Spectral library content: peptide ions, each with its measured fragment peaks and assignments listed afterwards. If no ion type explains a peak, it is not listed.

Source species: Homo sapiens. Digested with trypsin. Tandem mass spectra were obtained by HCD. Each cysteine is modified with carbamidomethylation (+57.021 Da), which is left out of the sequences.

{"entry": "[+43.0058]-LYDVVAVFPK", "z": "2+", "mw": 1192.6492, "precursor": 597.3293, "peaks": [[120.0808,570,"imm(F)"],[129.1022,789,"a1"],[130.0864,127,"y1-NH3"],[136.0755,999,"imm(Y)"],[147.1127,320,"y1"],[157.0971,492,"b1"],[171.1129,59,"internal-VA"],[226.1542,115,"y2-H2O"],[244.1650,886,"y2"],[270.1802,218,"internal-VVA"],[279.0969,139,"internal-YD"],[314.1686,62,"internal-DVV"],[320.1605,148,"b2"],[385.2081,240,"internal-DVVA"],[391.2336,630,"y3"],[435.1866,336,"b3"],[490.3035,57,"y4"],[534.2549,253,"b4"],[561.3437,408,"y5"],[633.3266,160,"b5"],[660.4051,536,"y6"],[759.4774,231,"y7"],[874.5009,541,"y8"],[1037.5616,349,"y9"]]}
Posterior probability: 0.99

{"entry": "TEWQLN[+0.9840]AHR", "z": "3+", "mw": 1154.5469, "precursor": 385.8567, "peaks": [[84.0450,276,"imm(E-H2O)"],[86.0970,619,"imm(L/I)"],[101.0714,212,"imm(Q)"],[102.0554,156,"imm(E)"],[110.0716,110,"imm(H)"],[112.0872,49,"imm(R-NH3)"],[156.5930,76,"y2++"],[159.0916,973,"imm(W)"],[175.1191,381,"y1"],[192.1112,124,"y3++"],[203.1027,999,"a2"],[231.0975,310,"b2"],[249.6246,102,"y4++"],[312.1781,193,"y2"],[315.1448,258,"internal-WQ"],[361.6841,166,"y6-NH3++"],[383.2155,650,"y3"],[454.7226,121,"y7-NH3++"],[481.2180,68,"y4-NH3"],[498.2424,818,"y4"],[611.3262,610,"y5"],[722.3569,222,"y6-NH3"],[739.3829,180,"y6"]]}
Posterior probability: 0.99